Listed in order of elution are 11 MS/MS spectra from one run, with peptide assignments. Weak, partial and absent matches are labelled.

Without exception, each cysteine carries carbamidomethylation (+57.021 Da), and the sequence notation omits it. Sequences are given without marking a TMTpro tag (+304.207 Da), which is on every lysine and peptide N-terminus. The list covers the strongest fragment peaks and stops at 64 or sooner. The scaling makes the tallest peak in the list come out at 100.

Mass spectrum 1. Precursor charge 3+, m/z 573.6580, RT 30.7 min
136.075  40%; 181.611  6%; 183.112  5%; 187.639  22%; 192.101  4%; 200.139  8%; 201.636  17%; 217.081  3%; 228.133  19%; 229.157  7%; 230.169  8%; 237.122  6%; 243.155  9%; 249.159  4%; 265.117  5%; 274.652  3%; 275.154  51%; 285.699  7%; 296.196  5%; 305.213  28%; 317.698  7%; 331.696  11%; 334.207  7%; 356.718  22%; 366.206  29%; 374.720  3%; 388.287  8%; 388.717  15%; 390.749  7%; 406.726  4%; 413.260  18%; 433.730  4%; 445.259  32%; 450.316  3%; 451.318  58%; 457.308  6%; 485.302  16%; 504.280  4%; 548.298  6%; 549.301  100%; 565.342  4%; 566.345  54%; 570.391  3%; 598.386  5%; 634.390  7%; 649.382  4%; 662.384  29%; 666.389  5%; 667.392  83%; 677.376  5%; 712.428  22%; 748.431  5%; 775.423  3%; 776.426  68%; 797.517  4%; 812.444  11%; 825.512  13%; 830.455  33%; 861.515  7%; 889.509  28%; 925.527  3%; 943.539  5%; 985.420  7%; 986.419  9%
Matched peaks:
mz,ion
451.318,y1 +K
566.345,y2 +D
667.392,y3 +T
830.455,y4 +Y
943.539,y5 +L
549.301,b2 +PM(+15.99)
662.384,b3 +I
776.426,b4 +N
889.509,b5 +L
649.382,y3-H2O
812.444,y4-H2O
406.726,y4-H2O^2
925.527,y5-H2O
485.302,b2-CH4SO
598.386,b3-CH4SO
712.428,b4-CH4SO
825.512,b5-CH4SO
634.390,a3
748.431,a4
861.515,a5
200.139,IN-CO internal
217.081,TD internal
228.133,IN internal
237.122,YT-CO internal
265.117,YT internal
504.280,INLY internal
136.075,imm Y
305.213,whole tag
Sequence: PM(+15.99)INLYTDK
Conf.: 0.99
Formula: C65[13C]14H129N13[15N]4O22S; Calculated mass: 1717.9570 Da; Explained intensity: 65%; Order taken from the database: P1-M2

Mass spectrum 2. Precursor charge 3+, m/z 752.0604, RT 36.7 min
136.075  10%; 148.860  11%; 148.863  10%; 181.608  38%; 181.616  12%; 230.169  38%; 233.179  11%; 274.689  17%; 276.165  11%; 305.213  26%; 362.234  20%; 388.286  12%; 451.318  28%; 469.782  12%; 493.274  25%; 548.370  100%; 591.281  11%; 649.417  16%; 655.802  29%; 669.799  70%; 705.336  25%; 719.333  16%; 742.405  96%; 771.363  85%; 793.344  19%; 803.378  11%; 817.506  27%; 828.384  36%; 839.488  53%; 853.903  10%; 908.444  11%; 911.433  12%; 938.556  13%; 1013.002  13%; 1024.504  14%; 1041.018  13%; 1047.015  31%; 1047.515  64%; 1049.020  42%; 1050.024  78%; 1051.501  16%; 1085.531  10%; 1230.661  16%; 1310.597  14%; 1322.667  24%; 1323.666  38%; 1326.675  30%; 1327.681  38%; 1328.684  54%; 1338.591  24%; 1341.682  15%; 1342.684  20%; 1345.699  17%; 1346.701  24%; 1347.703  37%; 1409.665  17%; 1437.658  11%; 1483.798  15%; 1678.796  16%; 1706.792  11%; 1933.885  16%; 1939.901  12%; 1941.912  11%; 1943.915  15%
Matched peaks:
mz,ion
451.318,y1 +K
548.370,y2 +P
274.689,y2^2
649.417,y3 +T
817.506,y5 +PA
1230.661,y8 +YE(+21.98)V
1483.798,y11 +GPV
742.405,y11^2
362.234,b1 +G
493.274,b2 +M
771.363,b4 +YD
828.384,b5 +G
1024.504,b7 +PV
1338.591,b9 +YE(+21.98)
1437.658,b10 +V
1706.792,b13 +PAT
1310.597,a9
1409.665,a10
1678.796,a13
136.075,imm Y
305.213,whole tag
Sequence: GMYDGPVYEVPATPK plus a sodium ion in place of a proton (+21.982 Da), site not determined
Conf.: 0.90

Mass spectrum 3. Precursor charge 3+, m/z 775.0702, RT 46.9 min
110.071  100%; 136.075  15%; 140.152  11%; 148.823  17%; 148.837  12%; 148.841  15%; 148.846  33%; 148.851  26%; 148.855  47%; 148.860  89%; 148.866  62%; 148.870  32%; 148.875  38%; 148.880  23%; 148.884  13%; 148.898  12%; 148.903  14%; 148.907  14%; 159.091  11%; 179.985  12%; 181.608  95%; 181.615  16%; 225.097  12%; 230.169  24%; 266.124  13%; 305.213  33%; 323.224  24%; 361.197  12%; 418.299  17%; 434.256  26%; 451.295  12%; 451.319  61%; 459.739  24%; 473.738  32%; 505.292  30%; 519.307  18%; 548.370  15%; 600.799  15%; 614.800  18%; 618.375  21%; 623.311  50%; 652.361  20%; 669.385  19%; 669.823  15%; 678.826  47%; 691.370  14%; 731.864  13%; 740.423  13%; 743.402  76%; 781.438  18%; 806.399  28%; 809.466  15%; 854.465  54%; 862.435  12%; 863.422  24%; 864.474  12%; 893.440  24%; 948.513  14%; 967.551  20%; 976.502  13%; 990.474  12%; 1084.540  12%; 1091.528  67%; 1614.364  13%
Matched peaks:
mz,ion
451.319,y1 +K
669.385,y2 +W(+31.99)
740.423,y3 +A
854.465,y4 +N
967.551,y5 +I
434.256,b1 +E
505.292,b2 +A
691.370,b3 +W
806.399,b4 +D
863.422,b5 +G
976.502,b6 +L
1091.528,b7 +D
614.800,b8^2 +H
678.826,b9^2 +Q
652.361,y2-NH3
669.823,b9-H2O^2
948.513,a6
110.071,imm H
159.091,imm W
305.213,whole tag
Sequence: EAWDGLDHQINAW(+31.99)K
Conf.: 0.90
Formula: C92[13C]14H157N23[15N]4O31; Calculated mass: 2322.1890 Da; Explained intensity: 36%; Order taken from the database: none

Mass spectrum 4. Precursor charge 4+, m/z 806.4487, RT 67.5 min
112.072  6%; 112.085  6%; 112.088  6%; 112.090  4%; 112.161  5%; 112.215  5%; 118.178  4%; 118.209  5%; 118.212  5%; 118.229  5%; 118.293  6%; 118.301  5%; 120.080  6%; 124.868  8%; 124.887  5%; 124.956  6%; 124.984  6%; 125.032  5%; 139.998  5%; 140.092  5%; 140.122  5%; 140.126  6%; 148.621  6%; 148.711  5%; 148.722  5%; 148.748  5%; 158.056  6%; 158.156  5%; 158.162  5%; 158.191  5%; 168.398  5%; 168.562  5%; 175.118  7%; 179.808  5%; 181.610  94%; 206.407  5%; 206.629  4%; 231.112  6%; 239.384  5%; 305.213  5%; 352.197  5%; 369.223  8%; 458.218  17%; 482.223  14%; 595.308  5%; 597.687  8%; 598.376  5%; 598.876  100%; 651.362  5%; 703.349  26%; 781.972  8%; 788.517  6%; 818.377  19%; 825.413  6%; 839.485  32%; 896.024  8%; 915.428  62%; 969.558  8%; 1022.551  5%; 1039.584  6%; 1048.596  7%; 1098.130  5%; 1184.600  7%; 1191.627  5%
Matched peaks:
mz,ion
175.118,y1 +R
369.223,y3 +PP
703.349,y6 +GYN
818.377,y7 +N(+0.98)
915.428,y8 +P
458.218,y8^2
1184.600,y11 +GVL
651.362,b4
598.876,b6^2 +LK
781.972,b10^2
839.485,b11^2 +D
896.024,b12^2 +L
969.558,b13^2 +F
1048.596,b15^2 +TG
1098.130,b16^2 +V
352.197,y3-NH3
1039.584,b15-H2O^2
482.223,PPTAD internal
595.308,PPTADL internal
112.088,imm R-NH3
120.080,imm F
305.213,whole tag
Sequence: ASTSLKPPTADLFTGVLPN(+0.98)GYNPPR
Conf.: 0.90
Formula: C134[13C]14H234N32[15N]4O43; Calculated mass: 3221.7582 Da; Explained intensity: 54%; Order taken from the database: A1-S4, L5-K6, P7-A10, G20-N22

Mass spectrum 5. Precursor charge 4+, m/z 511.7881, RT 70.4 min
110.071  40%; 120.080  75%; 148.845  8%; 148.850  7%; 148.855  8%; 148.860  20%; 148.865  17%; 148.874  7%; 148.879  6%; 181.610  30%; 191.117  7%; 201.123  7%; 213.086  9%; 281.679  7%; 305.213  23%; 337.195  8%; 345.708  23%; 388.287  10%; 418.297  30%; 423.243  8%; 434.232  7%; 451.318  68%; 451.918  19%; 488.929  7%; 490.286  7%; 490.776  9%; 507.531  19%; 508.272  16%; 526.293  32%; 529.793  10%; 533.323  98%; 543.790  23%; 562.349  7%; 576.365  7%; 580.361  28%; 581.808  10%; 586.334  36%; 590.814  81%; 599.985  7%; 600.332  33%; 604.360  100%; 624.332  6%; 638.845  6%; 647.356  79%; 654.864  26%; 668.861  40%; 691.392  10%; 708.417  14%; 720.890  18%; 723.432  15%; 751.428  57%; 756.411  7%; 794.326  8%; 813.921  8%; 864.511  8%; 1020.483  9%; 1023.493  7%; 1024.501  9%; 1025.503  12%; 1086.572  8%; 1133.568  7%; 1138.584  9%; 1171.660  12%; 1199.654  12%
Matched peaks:
mz,ion
451.318,y1 +K
580.361,y2 +E
708.417,y3 +Q
423.243,y4^2 +H
590.814,y7^2 +E(+21.98)AL
647.356,y8^2 +I
720.890,y9^2 +F
756.411,y10^2 +A
813.921,y11^2 +D
418.297,b1 +L
533.323,b2 +D
604.360,b3 +A
751.428,b4 +F
864.511,b5 +I
1086.572,b7 +E(+21.98)A
1199.654,b8 +L
668.861,b9^2 +H
562.349,y2-H2O
281.679,y2-H2O^2
691.392,y3-NH3
345.708,y3-H2O^2
581.808,y7-H2O^2
638.845,y8-NH3^2
576.365,a3
723.432,a4
1171.660,a8
507.531,parent-NH3^4
110.071,imm H
120.080,imm F
305.213,whole tag
Sequence: LDAFIEALHQEK with a sodium ion in place of a proton (+21.982 Da) (unlocalised)
Conf.: 0.90

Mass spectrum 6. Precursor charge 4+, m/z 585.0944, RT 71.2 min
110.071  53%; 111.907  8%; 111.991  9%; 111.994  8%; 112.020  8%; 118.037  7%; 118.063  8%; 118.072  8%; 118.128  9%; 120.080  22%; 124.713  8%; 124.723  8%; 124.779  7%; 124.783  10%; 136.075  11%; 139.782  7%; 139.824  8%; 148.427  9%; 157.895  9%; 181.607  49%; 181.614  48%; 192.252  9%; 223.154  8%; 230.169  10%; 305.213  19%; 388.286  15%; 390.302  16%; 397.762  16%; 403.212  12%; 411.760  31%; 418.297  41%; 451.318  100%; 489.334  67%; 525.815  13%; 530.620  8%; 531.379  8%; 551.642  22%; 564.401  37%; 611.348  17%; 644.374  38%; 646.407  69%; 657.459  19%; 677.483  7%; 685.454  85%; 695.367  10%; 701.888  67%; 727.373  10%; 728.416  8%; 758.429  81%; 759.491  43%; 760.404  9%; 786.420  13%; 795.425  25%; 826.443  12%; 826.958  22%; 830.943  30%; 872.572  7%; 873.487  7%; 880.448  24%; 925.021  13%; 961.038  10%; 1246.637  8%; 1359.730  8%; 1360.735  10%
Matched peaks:
mz,ion
451.318,y1 +K
564.401,y2 +I
677.483,y3 +L
644.374,y9^2
701.888,y10^2 +D
758.429,y11^2 +I
826.958,y12^2 +H
551.642,y12^3
925.021,y14^2 +PV
418.297,b1 +I
489.334,b2 +A
685.454,b4 +PV
411.760,b5^2 +H
525.815,b7^2 +ID
695.367,b10^2 +TE(+21.98)S
795.425,b12^2 +IS
830.943,b13^2 +A
786.420,b12-H2O^2
390.302,a1
657.459,a4
110.071,imm H
305.213,whole tag
Sequence: IAPVHIDTESISALIK, carrying a sodium ion in place of a proton (+21.982 Da) at an undetermined site
Conf.: 0.90

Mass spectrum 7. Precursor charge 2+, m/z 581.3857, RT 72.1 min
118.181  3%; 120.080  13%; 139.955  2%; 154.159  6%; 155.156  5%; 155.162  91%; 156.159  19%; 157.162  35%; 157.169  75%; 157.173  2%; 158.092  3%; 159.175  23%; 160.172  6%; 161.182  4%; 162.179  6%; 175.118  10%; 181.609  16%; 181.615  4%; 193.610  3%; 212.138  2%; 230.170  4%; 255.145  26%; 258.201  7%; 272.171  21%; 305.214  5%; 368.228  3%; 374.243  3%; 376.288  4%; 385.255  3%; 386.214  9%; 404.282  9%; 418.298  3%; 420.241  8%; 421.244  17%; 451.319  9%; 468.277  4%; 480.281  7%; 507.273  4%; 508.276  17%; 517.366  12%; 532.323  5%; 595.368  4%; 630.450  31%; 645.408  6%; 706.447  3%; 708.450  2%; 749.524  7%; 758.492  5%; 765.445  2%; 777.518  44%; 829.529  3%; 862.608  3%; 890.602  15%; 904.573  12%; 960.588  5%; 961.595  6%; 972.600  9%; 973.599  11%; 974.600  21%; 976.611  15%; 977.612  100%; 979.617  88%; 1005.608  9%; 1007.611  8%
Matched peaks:
mz,ion
175.118,y1 +R
272.171,y2 +P
385.255,y3 +I
532.323,y4 +F
645.408,y5 +L
758.492,y6 +L
404.282,b1 +V
517.366,b2 +L
630.450,b3 +L
777.518,b4 +F
890.602,b5 +I
158.092,y1-NH3
255.145,y2-NH3
368.228,y3-NH3
376.288,a1
749.524,a4
862.608,a5
374.243,LLF internal
120.080,imm F
305.214,whole tag
Sequence: VLLFIPR
Conf.: 0.50
Alternatives: VILFLPR - 0.50

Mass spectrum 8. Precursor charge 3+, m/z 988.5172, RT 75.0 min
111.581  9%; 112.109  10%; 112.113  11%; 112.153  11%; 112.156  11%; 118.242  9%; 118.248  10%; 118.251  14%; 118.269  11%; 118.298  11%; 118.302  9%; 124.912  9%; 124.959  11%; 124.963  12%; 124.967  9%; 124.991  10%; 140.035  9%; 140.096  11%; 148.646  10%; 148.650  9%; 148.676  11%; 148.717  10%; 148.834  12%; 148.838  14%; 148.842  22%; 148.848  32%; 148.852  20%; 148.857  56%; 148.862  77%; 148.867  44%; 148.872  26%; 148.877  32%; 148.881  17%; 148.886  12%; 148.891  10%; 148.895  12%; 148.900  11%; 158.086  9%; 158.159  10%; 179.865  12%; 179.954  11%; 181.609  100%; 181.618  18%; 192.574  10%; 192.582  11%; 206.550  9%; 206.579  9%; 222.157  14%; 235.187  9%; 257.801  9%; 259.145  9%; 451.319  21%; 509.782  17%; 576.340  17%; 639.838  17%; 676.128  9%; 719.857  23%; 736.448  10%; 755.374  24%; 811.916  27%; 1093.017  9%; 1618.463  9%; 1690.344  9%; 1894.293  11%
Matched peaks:
mz,ion
451.319,y1 +K
736.448,y4 +GLD
576.340,b2 +RN(+0.98)
509.782,b7^2
639.838,b9^2 +PY
719.857,b10^2 +C
755.374,b11^2 +A
811.916,b12^2 +L
Sequence: RN(+0.98)GTGINPYCALIEEAYGLDK
Conf.: 0.85
Formula: C118[13C]14H209N29[15N]4O41S; Calculated mass: 2962.5356 Da; Explained intensity: 15%; Order taken from the database: R1-N2, G3-N7, P8-Y9, I13-Y17, G18-D20

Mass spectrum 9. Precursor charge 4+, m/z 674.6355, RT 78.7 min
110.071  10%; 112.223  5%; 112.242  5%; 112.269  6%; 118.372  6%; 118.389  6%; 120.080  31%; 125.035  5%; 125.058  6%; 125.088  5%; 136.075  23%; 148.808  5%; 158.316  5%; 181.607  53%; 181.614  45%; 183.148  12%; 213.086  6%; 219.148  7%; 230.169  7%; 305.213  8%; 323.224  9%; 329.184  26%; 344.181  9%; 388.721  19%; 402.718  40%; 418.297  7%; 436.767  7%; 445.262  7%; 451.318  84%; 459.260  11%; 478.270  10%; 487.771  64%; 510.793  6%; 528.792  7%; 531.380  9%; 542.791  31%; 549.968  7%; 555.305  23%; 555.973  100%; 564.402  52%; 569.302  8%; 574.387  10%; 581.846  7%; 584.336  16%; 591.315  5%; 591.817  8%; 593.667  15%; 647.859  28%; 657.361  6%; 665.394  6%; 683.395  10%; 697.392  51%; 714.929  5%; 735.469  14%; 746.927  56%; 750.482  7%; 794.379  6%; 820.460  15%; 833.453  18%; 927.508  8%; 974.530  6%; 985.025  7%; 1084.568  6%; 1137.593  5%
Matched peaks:
mz,ion
451.318,y1 +K
564.402,y2 +I
478.270,b6^2
1084.568,b7 +E
542.791,b7^2
591.315,b8^2 +P
647.859,b9^2 +L
697.392,b10^2 +V
746.927,b11^2 +V
820.460,b12^2 +F
927.508,b14^2 +VD
110.071,imm H
120.080,imm F
136.075,imm Y
305.213,whole tag
591.817,b8^2 isotope
Sequence: VVM(+15.99)APHEPLVVFVDNYIK with an M+1 precursor
Conf.: 0.98
Formula: C114[13C]14H202N24[15N]4O32S; Calculated mass: 2693.5112 Da; Explained intensity: 38%; Order taken from the database: V1-H6, V13-D14, N15-Y16

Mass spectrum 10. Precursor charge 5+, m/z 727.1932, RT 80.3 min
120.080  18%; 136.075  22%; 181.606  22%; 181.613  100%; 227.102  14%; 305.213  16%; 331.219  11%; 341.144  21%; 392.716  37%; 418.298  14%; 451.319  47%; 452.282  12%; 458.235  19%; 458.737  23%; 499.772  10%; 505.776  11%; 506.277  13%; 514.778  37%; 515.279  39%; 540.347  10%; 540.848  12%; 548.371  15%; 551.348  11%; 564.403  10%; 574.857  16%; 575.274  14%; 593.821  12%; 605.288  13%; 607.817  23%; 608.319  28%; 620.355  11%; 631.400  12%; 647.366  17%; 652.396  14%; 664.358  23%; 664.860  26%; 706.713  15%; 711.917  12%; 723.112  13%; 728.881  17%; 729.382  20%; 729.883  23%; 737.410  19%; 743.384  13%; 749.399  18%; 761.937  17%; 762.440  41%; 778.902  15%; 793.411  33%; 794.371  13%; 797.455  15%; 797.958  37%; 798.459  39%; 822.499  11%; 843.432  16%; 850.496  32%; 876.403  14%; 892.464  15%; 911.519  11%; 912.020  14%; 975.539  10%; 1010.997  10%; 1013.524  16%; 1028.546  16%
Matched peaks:
mz,ion
451.319,y1 +K
548.371,y2 +P
574.857,y7^2
631.400,y8^2 +I
761.937,y10^2 +TC
797.455,y11^2 +A
975.539,y14^2 +ENI
647.366,b3 +NID
392.716,b4^2 +H
458.235,b5^2 +M
1028.546,b6 +L
514.778,b6^2
607.817,b7^2 +W
664.358,b8^2 +L
728.881,b9^2 +E
505.776,b6-H2O^2
341.144,PEN internal
136.075,imm Y
305.213,whole tag
458.737,b5^2 isotope
506.277,b6-H2O^2 isotope
515.279,b6^2 isotope
608.319,b7^2 isotope
664.860,b8^2 isotope
729.382,b9^2 isotope
729.883,b9^2 2nd isotope
762.440,y10^2 isotope
797.958,y11^2 isotope
798.459,y11^2 2nd isotope
Sequence: NIDHMLWLEQPENIATCIALRPYPK with an M+1 precursor
Conf.: 0.98
Formula: C152[13C]14H262N38[15N]4O44S2; Calculated mass: 3629.9348 Da; Explained intensity: 53%; Order taken from the database: N1-D3, Q10-P11, E12-I14, T16-C17, A19-Y23

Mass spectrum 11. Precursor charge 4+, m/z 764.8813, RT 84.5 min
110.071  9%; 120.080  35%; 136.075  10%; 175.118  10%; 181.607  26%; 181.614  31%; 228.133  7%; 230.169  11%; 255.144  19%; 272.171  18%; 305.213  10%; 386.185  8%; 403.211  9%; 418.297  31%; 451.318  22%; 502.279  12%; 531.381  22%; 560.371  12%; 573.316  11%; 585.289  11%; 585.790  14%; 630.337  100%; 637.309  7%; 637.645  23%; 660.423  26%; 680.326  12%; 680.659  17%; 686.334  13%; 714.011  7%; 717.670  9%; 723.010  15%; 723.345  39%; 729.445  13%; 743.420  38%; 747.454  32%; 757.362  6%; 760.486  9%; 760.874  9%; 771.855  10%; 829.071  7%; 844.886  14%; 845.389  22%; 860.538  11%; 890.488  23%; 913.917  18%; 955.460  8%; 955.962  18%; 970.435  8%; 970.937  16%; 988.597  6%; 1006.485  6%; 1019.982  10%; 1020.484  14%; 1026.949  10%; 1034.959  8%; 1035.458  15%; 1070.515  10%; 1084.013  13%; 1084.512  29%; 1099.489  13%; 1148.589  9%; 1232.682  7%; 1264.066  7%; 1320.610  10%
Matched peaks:
mz,ion
175.118,y1 +R
272.171,y2 +P
403.211,y3 +M
502.279,y4 +V
573.316,y5 +A
630.337,y6 +G
743.420,y7 +L
890.488,y8 +F
585.289,y10^2 +E(+21.98)Q
844.886,y14^2
970.435,y16^2 +NH
1034.959,y17^2 +E
418.297,b1 +L
531.381,b2 +L
660.423,b3 +E
747.454,b4 +S
860.538,b5 +L
988.597,b6 +Q
1019.982,b14^2
1084.013,b15^2 +Q
255.144,y2-NH3
386.185,y3-NH3
729.445,b4-H2O
228.133,GAV internal
110.071,imm H
120.080,imm F
305.213,whole tag
585.790,y10^2 isotope
845.389,y14^2 isotope
970.937,y16^2 isotope
1020.484,b14^2 isotope
1035.458,y17^2 isotope
1084.512,b15^2 isotope
Sequence: LLESLQENHFQEDEQFLGAVMPR with a sodium ion in place of a proton (+21.982 Da) (unlocalised)
Conf.: 0.90

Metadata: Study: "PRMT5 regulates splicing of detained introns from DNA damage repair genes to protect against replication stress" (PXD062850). This one is from Homo sapiens. Cleavage enzyme: trypsin. The instrument was Orbitrap Eclipse, and the fragmentation method was HCD.